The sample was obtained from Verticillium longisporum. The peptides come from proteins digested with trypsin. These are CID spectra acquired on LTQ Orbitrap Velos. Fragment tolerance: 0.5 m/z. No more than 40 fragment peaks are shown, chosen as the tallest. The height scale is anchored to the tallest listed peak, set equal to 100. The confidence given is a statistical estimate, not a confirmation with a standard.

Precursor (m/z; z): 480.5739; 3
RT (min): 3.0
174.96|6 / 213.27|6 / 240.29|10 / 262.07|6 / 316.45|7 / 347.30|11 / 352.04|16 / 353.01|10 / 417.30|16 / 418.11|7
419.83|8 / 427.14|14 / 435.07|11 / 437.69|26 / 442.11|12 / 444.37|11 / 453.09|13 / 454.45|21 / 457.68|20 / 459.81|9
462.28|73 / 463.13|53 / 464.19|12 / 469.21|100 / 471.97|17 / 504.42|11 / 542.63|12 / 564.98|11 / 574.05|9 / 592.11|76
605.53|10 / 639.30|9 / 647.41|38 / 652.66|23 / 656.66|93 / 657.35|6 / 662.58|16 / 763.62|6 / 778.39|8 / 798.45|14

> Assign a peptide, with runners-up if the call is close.
KETSSGSTGTSGGKR
How sure: almost certain
Other possibilities: nothing close

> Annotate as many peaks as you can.
b2-18 at 240.29, y4 at 417.30, y10^2 at 454.45, b10-18^2 at 459.81, b10^2 at 469.21, y5 at 504.42, y13^2 at 592.11, y6 at 605.53, y14-18^2 at 647.41, y14^2 at 656.66, y7 at 662.58, y8 at 763.62, b8 at 778.39